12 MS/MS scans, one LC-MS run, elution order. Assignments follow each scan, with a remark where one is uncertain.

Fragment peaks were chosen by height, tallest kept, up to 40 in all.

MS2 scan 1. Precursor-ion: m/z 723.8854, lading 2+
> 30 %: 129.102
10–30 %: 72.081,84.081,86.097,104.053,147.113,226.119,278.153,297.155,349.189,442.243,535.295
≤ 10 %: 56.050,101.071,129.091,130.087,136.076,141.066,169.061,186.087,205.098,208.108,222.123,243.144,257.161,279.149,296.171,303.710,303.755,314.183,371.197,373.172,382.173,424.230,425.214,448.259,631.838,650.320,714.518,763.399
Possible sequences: {"ANKQELIDSVAMK": "firm, 99%"}
Molecular formula: C61H107N17O21S; Calculated monoisotopic mass: 1445.7548 Da; Backbone bonds with an ion: 10 of 12; Protein match: DNA-binding protein HU (FTRO_0011000, A0A3F3H072); Residues: 2-14
Fragment ions: Imm-V = 72.08 | Imm-K-NH3 = 84.08 | Imm-L/I = 86.10 | Imm-Q = 101.07 | Imm-M = 104.05 | y1-H2O = 129.10 | y1-NH3 = 130.09 | y1 = 147.11 | b2-NH3 = 169.06 | b2 = 186.09 | internal-NK = 243.14 | internal-KQ = 257.16 | y2 = 278.15 | b3-H2O = 296.17 | b3-NH3 = 297.16 | b3 = 314.18 | y3 = 349.19 | internal-DSVA = 373.17 | b4-H2O = 424.23 | b4-NH3 = 425.21 | b4 = 442.24 | y4 = 448.26 | y5 = 535.30 | y6 = 650.32 | y7 = 763.40

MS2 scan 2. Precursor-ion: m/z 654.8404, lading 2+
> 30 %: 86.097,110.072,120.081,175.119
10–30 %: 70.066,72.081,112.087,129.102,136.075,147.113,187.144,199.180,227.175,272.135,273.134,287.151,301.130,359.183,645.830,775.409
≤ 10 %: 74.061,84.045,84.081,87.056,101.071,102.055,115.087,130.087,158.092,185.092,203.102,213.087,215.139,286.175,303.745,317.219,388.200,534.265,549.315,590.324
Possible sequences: {"ETFRPEFINR": "good, 90%"}
Molecular formula: C59H89N17O17; Calculated monoisotopic mass: 1307.6622 Da; Backbone bonds with an ion: 3 of 9; Protein match: ATP-binding subunit ClpA (ClpA) (FTRO_0050940, A0A3F3H046); Residues: 702-711
Fragment ions: Imm-P = 70.07 | Imm-T = 74.06 | Imm-E-H2O = 84.05 | Imm-L/I = 86.10 | Imm-N = 87.06 | a1 = 102.06 | Imm-R-NH3 = 112.09 | Imm-F = 120.08 | y1-NH3 = 158.09 | y1 = 175.12 | a2 = 203.10 | b2-H2O = 213.09 | y2-NH3 = 272.14 | b4 = 534.27 | y4 = 549.32 | prec-H2O++ = 645.83 | y6 = 775.41

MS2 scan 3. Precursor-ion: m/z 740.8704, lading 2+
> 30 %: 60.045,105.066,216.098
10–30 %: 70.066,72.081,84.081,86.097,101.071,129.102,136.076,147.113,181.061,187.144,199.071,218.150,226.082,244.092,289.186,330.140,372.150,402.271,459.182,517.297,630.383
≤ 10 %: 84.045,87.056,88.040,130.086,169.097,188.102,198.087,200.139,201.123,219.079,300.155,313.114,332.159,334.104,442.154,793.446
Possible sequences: {"SQNEQTYLDLAAK": "firm, 99%"}
Molecular formula: C63H101N17O24; Calculated monoisotopic mass: 1479.7205 Da; Backbone bonds with an ion: 10 of 12; Protein match: Thymidylate synthase (thyA, A0ABM9MZU8); Residues: 2-14
Fragment ions: a1 = 60.05 | Imm-E-H2O = 84.05 | Imm-K-NH3 = 84.08 | Imm-L/I = 86.10 | Imm-N = 87.06 | Imm-D = 88.04 | Imm-Q = 101.07 | y1-H2O = 129.10 | y1-NH3 = 130.09 | Imm-Y = 136.08 | y1 = 147.11 | a2 = 188.10 | b2-H2O = 198.09 | b2-NH3 = 199.07 | y2-H2O = 200.14 | y2-NH3 = 201.12 | b2 = 216.10 | y2 = 218.15 | internal-NE-H2O = 226.08 | internal-NE = 244.09 | y3 = 289.19 | internal-DLA = 300.16 | b3-NH3 = 313.11 | b3 = 330.14 | internal-QNE = 372.15 | y4 = 402.27 | b4-NH3 = 442.15 | b4 = 459.18 | y5 = 517.30 | y6 = 630.38 | y7 = 793.45

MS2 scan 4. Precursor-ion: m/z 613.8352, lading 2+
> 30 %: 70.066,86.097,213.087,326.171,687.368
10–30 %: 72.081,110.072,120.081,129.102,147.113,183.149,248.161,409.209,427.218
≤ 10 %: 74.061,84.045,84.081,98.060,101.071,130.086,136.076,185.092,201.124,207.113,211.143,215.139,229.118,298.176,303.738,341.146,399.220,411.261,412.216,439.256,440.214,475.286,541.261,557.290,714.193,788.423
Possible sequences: {"LPDLTPDQVTK": "firm, 99%"}
Molecular formula: C54H91N13O19; Calculated monoisotopic mass: 1225.6554 Da; Backbone bonds with an ion: 8 of 10; Protein match: Exopolysaccharide export protein/domain GumC/Wzc1 (GumC) (R53137_KAKDMLNK_00104, A0ABN9YNG7); Residues: 4875-4885
Fragment ions: Imm-P = 70.07 | Imm-V = 72.08 | Imm-T = 74.06 | Imm-Q-NH3 = 84.05 | Imm-K-NH3 = 84.08 | Imm-L/I = 86.10 | Imm-Q = 101.07 | y1-H2O = 129.10 | y1-NH3 = 130.09 | y1 = 147.11 | a2 = 183.15 | internal-PD-CO = 185.09 | internal-VT = 201.12 | b2 = 211.14 | internal-PD = 213.09 | internal-LT = 215.14 | internal-DL = 229.12 | y2 = 248.16 | a3 = 298.18 | b3 = 326.17 | internal-PDQ = 341.15 | a4 = 411.26 | internal-PDLT = 427.22 | b4 = 439.26 | internal-PDQV = 440.21 | y4 = 475.29 | internal-PDQVT = 541.26 | y10++ = 557.29 | y6 = 687.37 | y7 = 788.42

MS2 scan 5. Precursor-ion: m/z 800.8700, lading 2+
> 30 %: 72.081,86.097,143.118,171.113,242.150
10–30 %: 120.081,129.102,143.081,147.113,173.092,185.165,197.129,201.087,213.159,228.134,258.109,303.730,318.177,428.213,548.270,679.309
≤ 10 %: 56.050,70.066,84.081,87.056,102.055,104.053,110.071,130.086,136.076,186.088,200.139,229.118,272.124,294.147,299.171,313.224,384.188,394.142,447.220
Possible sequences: {"VAAEGMTYVMTEGNK": "firm, 99%"}
Molecular formula: C67H109N17O24S2; Calculated monoisotopic mass: 1599.7273 Da; Backbone bonds with an ion: 8 of 14; Protein match: Elongation factor Ts (tsf, A0A3F3GZQ5); Residues: 55-69
Fragment ions: Imm-V = 72.08 | Imm-K-NH3 = 84.08 | Imm-N = 87.06 | Imm-E = 102.06 | Imm-M = 104.05 | y1-H2O = 129.10 | y1-NH3 = 130.09 | Imm-Y = 136.08 | internal-AA = 143.08 | a2 = 143.12 | y1 = 147.11 | b2 = 171.11 | internal-AE-CO = 173.09 | internal-AE = 201.09 | b3 = 242.15 | internal-AEG = 258.11 | internal-AAE = 272.12 | y3 = 318.18 | b5 = 428.21 | y4 = 447.22 | y5 = 548.27 | y6 = 679.31

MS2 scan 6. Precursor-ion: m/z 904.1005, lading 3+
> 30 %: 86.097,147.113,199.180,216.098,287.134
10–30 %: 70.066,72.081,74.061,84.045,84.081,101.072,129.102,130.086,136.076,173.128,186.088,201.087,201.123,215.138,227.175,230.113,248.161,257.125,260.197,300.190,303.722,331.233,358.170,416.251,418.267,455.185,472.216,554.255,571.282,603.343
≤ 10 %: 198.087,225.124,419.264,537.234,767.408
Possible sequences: {"TNAANVTLTQDGSQAELDDYGQSALK": "good, 90%"}
Molecular formula: C112H180N32O46; Calculated monoisotopic mass: 2709.2729 Da; Backbone bonds with an ion: 10 of 25; Protein match: Exopolysaccharide export protein/domain GumC/Wzc1 (GumC) (R53137_KAKDMLNK_00104, A0ABN9YNG7); Residues: 731-756
Fragment ions: Imm-V = 72.08 | y1++ = 74.06 | Imm-E-H2O = 84.05 | Imm-K-NH3 = 84.08 | Imm-L/I = 86.10 | Imm-Q = 101.07 | y1-H2O = 129.10 | y1-NH3 = 130.09 | Imm-Y = 136.08 | y1 = 147.11 | internal-NA = 186.09 | b2-H2O = 198.09 | internal-AE = 201.09 | y4-NH3++ = 201.12 | internal-TL = 215.14 | b2 = 216.10 | internal-TQ = 230.11 | internal-NAA = 257.13 | y2 = 260.20 | b3 = 287.13 | y3 = 331.23 | b4 = 358.17 | y4 = 418.27 | b5-NH3 = 455.19 | b5 = 472.22 | b6-NH3 = 554.26 | b6 = 571.28 | y6 = 603.34 | b8-H2O = 767.41

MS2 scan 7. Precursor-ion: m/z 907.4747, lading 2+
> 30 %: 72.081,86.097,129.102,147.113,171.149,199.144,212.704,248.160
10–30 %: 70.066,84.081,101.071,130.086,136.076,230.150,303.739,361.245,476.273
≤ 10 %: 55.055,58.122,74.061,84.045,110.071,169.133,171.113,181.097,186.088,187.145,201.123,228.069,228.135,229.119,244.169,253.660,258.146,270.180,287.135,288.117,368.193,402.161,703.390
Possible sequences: {"VVAGGTDNHLFNLDLTK": "good, 90%"}
Molecular formula: C80H128N22O26; Calculated monoisotopic mass: 1812.9370 Da; Backbone bonds with an ion: 7 of 16; Protein match: Serine hydroxymethyltransferase (glyA, A0ABN9YRX7); Residues: 303-319
Fragment ions: Imm-V = 72.08 | Imm-T = 74.06 | Imm-K-NH3 = 84.08 | Imm-L/I = 86.10 | Imm-H = 110.07 | y1-H2O = 129.10 | y1-NH3 = 130.09 | y1 = 147.11 | internal-VA = 171.11 | a2 = 171.15 | internal-AGG = 186.09 | b2 = 199.14 | internal-LD-CO = 201.12 | internal-NL = 228.14 | internal-LD = 229.12 | y2-H2O = 230.15 | y2 = 248.16 | b3 = 270.18 | internal-AGGT = 287.14 | y3 = 361.25 | y4 = 476.27 | y6 = 703.39

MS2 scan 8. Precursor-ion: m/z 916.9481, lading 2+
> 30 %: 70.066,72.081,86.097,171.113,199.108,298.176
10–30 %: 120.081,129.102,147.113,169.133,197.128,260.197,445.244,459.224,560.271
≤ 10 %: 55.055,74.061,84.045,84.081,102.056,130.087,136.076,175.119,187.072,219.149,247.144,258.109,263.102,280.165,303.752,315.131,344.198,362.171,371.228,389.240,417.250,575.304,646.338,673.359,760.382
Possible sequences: {"TPVFDIEDGVNAGEELK": "firm, 99%"}
Molecular formula: C80H125N19O30; Calculated monoisotopic mass: 1831.8840 Da; Backbone bonds with an ion: 11 of 16; Protein match: Aspartate--tRNA(Asp/Asn) ligase (aspS, A0ABM9MLX5); Residues: 108-124
Fragment ions: Imm-P = 70.07 | Imm-V = 72.08 | a1 = 74.06 | Imm-E-H2O = 84.05 | Imm-K-NH3 = 84.08 | Imm-L/I = 86.10 | Imm-E = 102.06 | Imm-F = 120.08 | y1-H2O = 129.10 | y1-NH3 = 130.09 | y1 = 147.11 | internal-PV-CO = 169.13 | a2 = 171.11 | internal-GE = 187.07 | internal-PV = 197.13 | b2 = 199.11 | internal-VF-CO = 219.15 | internal-VF = 247.14 | internal-AGE = 258.11 | y2 = 260.20 | internal-FD = 263.10 | b3-H2O = 280.17 | b3 = 298.18 | internal-PVF = 344.20 | internal-VFD = 362.17 | y3-H2O = 371.23 | y3 = 389.24 | a4 = 417.25 | b4 = 445.24 | internal-PVFD = 459.22 | b5 = 560.27 | y5 = 575.30 | y6 = 646.34 | b6 = 673.36 | y7 = 760.38

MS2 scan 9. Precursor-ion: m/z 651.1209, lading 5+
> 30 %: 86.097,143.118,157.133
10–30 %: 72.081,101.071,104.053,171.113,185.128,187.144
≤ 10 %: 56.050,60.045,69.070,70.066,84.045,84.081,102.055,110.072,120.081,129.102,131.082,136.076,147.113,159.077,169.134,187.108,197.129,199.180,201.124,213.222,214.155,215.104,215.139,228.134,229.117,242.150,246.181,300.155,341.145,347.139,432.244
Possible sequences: {"AIDVNKFESMQIGLASPDQIHDWSHGEVK": "tentative, 60%", "other": "tentative, 40%"}
Fragment ions: Imm-S = 60.05 | Imm-P = 70.07 | Imm-V = 72.08 | Imm-E-H2O = 84.05 | Imm-K-NH3 = 84.08 | Imm-L/I = 86.10 | Imm-Q = 101.07 | Imm-E = 102.06 | Imm-M = 104.05 | Imm-H = 110.07 | Imm-F = 120.08 | y1-H2O = 129.10 | internal-AS-CO = 131.08 | internal-IG-CO = 143.12 | y1 = 147.11 | a2 = 157.13 | internal-AS = 159.08 | internal-IG = 171.11 | b2 = 185.13 | internal-DV-CO = 187.11 | internal-ID-CO = 201.12 | internal-QI-CO = 214.16 | internal-DV = 215.10 | internal-ID = 229.12 | internal-QI = 242.15 | y2 = 246.18 | b3 = 300.16 | internal-PDQ = 341.15 | internal-SMQ = 347.14 | y4 = 432.24

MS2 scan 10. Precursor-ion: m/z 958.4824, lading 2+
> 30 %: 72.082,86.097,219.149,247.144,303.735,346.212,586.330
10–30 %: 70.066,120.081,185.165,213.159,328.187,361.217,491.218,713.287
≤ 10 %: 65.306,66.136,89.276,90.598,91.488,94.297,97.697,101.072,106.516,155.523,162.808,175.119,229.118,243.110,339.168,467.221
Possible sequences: {"FVVLDEPMNGLDPQSVR": "good, 90%"}
Molecular formula: C84H134N22O27S; Calculated monoisotopic mass: 1914.9509 Da; Backbone bonds with an ion: 5 of 16; Protein match: ABC transporter ATP-binding protein (FTRO_0070210, A0A3F3HC81); Residues: 152-168
Fragment ions: Imm-P = 70.07 | Imm-V = 72.08 | Imm-L/I = 86.10 | Imm-Q = 101.07 | Imm-F = 120.08 | y1 = 175.12 | internal-VL-CO = 185.17 | internal-VL = 213.16 | a2 = 219.15 | internal-LD = 229.12 | b2 = 247.14 | internal-VLD = 328.19 | b3 = 346.21 | y3 = 361.22 | y5 = 586.33

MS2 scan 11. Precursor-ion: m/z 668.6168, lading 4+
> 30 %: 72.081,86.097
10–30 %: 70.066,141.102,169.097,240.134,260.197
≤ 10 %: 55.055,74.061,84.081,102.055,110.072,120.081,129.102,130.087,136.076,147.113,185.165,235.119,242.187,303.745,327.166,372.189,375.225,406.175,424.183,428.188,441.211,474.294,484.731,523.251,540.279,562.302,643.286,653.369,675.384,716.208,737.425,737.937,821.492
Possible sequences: {"HGLGYDETLLVPAASNVLPHLVDLK": "good, 90%"}
Molecular formula: C122H195N31O36; Calculated monoisotopic mass: 2670.4381 Da; Backbone bonds with an ion: 7 of 24
Fragment ions: Imm-P = 70.07 | Imm-V = 72.08 | y1++ = 74.06 | Imm-K-NH3 = 84.08 | Imm-L/I = 86.10 | Imm-E = 102.06 | Imm-H = 110.07 | y1-H2O = 129.10 | y1-NH3 = 130.09 | Imm-Y = 136.08 | internal-PA-CO = 141.10 | y1 = 147.11 | internal-PA = 169.10 | internal-PH = 235.12 | internal-PAA = 240.13 | y2-H2O = 242.19 | y2 = 260.20 | internal-PAAS = 327.17 | internal-ASNV = 372.19 | y3 = 375.23 | b8-H2O++ = 428.19 | internal-PAASN = 441.21 | y4 = 474.29 | b9-H2O++ = 484.73 | internal-PAASNV = 540.28 | internal-PHLVD = 562.30 | b6 = 643.29 | internal-PHLVDL = 675.38 | y14++ = 737.43 | y7 = 821.49

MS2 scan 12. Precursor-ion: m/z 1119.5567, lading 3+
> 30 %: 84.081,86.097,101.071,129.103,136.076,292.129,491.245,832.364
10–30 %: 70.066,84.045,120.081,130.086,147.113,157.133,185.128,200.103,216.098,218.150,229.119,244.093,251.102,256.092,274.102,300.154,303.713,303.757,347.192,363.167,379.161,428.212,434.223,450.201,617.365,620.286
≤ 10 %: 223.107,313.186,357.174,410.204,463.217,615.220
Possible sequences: {"KLDLFSQYAIDASYQALDQAGLLPDEGSEAK": "good, 90%"}
Molecular formula: C149H230N36O52; Calculated monoisotopic mass: 3355.6460 Da; Backbone bonds with an ion: 8 of 30
Fragment ions: Imm-P = 70.07 | Imm-E-H2O = 84.05 | Imm-K-NH3 = 84.08 | Imm-L/I = 86.10 | Imm-Q = 101.07 | Imm-F = 120.08 | y1-H2O = 129.10 | y1-NH3 = 130.09 | Imm-Y = 136.08 | y1 = 147.11 | internal-AI-CO = 157.13 | internal-AI = 185.13 | internal-QA = 200.10 | internal-SQ = 216.10 | y2 = 218.15 | internal-SY-CO = 223.11 | internal-LD = 229.12 | internal-DQ = 244.09 | internal-SY = 251.10 | internal-DAS-H2O = 256.09 | internal-DAS = 274.10 | internal-QY = 292.13 | internal-AID = 300.15 | internal-QAL = 313.19 | y3 = 347.19 | internal-LDQ = 357.17 | internal-FSQ = 363.17 | internal-SQY = 379.16 | internal-QALD = 428.21 | y4 = 434.22 | internal-SQYA = 450.20 | internal-DLFS = 463.22 | y5 = 491.25 | internal-PDEGSE = 615.22 | b5 = 617.37 | y6 = 620.29 | y8 = 832.36

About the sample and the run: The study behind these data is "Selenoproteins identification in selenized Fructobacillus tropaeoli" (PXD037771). Sample: Fructobacillus tropaeoli. The protein sample was treated with trypsin for digestion. Fragmentation by HCD; spectra measured on Q Exactive HF.